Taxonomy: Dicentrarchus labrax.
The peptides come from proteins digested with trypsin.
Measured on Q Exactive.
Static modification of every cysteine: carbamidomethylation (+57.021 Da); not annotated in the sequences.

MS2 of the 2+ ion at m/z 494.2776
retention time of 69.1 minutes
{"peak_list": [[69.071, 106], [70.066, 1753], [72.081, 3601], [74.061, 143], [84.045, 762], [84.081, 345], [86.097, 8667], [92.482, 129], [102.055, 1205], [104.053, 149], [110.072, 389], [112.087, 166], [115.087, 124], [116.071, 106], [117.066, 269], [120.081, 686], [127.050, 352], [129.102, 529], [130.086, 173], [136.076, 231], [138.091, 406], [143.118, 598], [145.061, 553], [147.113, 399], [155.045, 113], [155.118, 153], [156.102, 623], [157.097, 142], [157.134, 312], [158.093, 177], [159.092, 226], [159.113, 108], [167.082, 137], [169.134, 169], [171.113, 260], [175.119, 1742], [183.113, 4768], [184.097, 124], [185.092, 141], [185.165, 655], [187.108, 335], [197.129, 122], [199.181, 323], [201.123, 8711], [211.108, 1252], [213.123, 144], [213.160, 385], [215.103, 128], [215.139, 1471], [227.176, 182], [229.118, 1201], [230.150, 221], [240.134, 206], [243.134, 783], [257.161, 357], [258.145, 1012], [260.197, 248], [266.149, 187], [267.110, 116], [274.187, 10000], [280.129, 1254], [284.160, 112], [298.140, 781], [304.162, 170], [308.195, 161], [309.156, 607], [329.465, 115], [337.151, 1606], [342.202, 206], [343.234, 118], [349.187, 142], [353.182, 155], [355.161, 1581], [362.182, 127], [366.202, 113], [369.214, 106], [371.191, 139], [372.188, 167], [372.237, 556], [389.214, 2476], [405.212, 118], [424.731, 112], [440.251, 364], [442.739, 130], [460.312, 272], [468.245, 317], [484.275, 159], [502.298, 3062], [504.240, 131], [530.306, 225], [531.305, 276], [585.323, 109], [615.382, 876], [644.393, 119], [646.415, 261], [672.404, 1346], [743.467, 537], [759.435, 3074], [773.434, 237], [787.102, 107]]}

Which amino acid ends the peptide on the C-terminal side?
R, that is, arginine.

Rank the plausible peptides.
1. EVSGLLDVR 99%

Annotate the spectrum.
72.081,imm V
84.045,imm E-H2O
86.097,imm L/I
102.055,a1
112.087,imm R-NH3
117.066,int. SG-CO
127.050,int. SG-H2O
143.118,int. GL-CO
145.061,int. SG
158.093,y1-NH3
159.113,int. VS-CO
171.113,int. GL
175.119,y1
187.108,int. VS
199.181,int. LL-CO
201.123,a2
211.108,b2-H2O
215.103,int. DV
227.176,int. LL
229.118,b2
240.134,int. SGL-H2O
257.161,y2-NH3
258.145,int. SGL
274.187,y2
298.140,b3-H2O
308.195,y5 2+
342.202,int. LLD
355.161,b4-H2O
372.188,y3-NH3
389.214,y3
468.245,b5-H2O
502.298,y4
615.382,y5
672.404,y6
759.435,y7

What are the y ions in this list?
y1, y2, y3, y4, y5, y6 and y7.

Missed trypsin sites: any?
None present.

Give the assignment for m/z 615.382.
m/z 615.382 is assigned as y5, that is, the last 5 residues (LLDVR), charge 1+.

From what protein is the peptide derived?
Tumor necrosis factor ligand superfamily member 10 (A0A8C4H9Z6), residues 321 to 329.